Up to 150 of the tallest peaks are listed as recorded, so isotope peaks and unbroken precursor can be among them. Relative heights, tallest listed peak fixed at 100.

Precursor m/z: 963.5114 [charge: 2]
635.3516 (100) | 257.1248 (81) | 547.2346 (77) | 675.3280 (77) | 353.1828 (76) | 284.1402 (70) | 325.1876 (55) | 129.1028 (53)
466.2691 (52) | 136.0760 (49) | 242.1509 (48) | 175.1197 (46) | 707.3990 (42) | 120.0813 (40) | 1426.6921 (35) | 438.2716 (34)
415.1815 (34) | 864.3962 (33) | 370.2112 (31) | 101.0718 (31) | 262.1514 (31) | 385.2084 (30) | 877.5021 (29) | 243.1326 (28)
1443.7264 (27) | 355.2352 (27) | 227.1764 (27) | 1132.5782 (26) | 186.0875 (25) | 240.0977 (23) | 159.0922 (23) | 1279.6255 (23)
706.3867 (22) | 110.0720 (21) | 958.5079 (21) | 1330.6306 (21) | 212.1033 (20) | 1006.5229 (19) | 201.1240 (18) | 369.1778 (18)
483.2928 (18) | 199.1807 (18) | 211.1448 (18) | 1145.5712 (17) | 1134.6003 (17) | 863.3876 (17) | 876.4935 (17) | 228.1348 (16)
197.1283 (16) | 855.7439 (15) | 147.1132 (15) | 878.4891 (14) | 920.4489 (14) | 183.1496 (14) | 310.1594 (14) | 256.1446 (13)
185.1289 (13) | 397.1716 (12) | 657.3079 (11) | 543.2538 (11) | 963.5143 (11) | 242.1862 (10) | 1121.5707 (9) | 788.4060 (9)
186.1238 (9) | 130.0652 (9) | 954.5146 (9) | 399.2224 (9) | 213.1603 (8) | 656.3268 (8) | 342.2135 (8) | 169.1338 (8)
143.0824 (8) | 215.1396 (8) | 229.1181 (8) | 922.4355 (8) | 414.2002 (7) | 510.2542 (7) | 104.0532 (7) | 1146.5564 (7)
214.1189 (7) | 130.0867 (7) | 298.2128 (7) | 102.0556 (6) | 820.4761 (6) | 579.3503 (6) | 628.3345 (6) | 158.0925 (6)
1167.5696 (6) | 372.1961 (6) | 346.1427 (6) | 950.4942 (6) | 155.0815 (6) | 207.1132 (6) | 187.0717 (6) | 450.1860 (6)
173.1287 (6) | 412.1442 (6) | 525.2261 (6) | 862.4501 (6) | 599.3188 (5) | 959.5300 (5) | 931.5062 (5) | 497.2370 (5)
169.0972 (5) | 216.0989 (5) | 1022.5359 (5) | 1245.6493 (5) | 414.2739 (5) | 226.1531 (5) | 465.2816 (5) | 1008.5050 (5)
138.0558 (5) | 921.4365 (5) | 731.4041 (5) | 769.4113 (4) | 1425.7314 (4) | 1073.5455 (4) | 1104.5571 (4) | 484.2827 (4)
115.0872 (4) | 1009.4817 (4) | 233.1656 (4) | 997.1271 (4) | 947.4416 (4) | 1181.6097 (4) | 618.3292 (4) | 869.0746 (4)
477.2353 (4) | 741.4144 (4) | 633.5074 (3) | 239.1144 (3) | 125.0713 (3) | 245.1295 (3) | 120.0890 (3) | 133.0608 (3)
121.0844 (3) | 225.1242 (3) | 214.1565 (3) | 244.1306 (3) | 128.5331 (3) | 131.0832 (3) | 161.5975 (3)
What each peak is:
y(2) +GG: 133.06
y(4) +WM: 450.19
y(5) +P: 547.23
y(6) +K: 675.33
y(7) +I: 788.41
y(9) +GI: 958.51
y(10) +D: 1073.55
y(12) +EQ: 1330.63
y(13) +L: 1443.73
b(2) +QG: 186.09
b(3) +A: 257.12
b(4) +L: 370.21
b(5) +L: 483.29
y(12)-17^2: 657.31
y(13)-18: 1425.73
y(13)-17: 1426.69
y(16)-17^2: 862.45
b(3)-18: 239.11
b(3)-17: 240.10
b(4)-17: 353.18
b(5)-18: 465.28
b(5)-17: 466.27
b(6)-17: 579.35
b(7)-18: 707.40
b(9)-18: 950.49
b(10)-17: 1008.51
b(11)-17: 1121.57
a(1): 101.07
a(2): 158.09
a(4): 342.21
prec-18^2: 954.51
prec^2: 963.51
internal-GAL: 242.15
internal-ALL: 298.21
internal-GALL: 355.24
internal-DGII: 399.22
internal-QDGI: 414.20
internal-PWM: 415.18
Imm-E: 102.06
Imm-M: 104.05
Imm-W: 159.09
Top candidate: QGALLLEQDGIIKPWMGG
ID confidence: 99%
Modified residues: none; Elemental formula: C87H140N22O25S; Calculated mass: 1925.0081 Da; Mass error: +0.1 ppm; Share of listed intensity explained: 40%; From protein: Bifunctional ligase/repressor BirA (birA, P06709); Protein positions: 295-312; Organism: Escherichia coli; Neutral mass: 1925.008 Da; Residues whose order the peaks leave open: Q1-G2, E7-Q8, G10-I11, W15-M16

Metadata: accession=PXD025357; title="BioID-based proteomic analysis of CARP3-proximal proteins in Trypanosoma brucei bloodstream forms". Organism: Trypanosoma brucei. Recorded for this sample: material: cells; time: bloodstream form. Protease used: trypsin. The mass spectrometer used for acquisition was Q Exactive. Peaks come from MaxQuant's processed lists, in which most multiply charged fragments are given as 1+.